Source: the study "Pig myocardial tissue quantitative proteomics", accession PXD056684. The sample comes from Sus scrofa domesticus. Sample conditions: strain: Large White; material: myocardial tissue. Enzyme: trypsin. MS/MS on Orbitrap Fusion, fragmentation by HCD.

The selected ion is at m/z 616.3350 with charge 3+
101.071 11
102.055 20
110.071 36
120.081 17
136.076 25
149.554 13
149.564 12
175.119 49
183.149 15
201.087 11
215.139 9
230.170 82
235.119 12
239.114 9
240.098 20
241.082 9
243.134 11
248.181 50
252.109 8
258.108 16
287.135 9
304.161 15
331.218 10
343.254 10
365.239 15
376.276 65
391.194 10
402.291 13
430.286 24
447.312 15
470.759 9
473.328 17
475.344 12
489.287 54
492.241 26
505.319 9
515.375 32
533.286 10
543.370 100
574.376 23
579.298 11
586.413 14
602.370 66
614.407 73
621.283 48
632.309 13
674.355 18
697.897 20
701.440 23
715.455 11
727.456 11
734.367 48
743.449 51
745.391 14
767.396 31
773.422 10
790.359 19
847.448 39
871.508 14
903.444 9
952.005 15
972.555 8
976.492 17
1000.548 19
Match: [+229.1629]-K[+72.0211]LAEQELIETSER, moderate
Measured neutral mass: 1845.983 Da
Assignments: 175.12: y1 +R | 304.16: y2 +E | 391.19: y3 +S | 492.24: y4 +T | 621.28: y5 +E | 734.37: y6 +I | 847.45: y7 +L | 976.49: y8 +E | 430.29: b1 +[+229.1629]-K[+72.0211] | 543.37: b2 +L | 614.41: b3 +A | 743.45: b4 +E | 871.51: b5 +Q | 1000.55: b6 +E | 287.14: y2-NH3 | 402.29: a1 | 515.38: a2 | 586.41: a3 | 715.46: a4 | 972.56: a6 | 101.07: immonium Q | 102.06: immonium E | 230.17: cleaved tag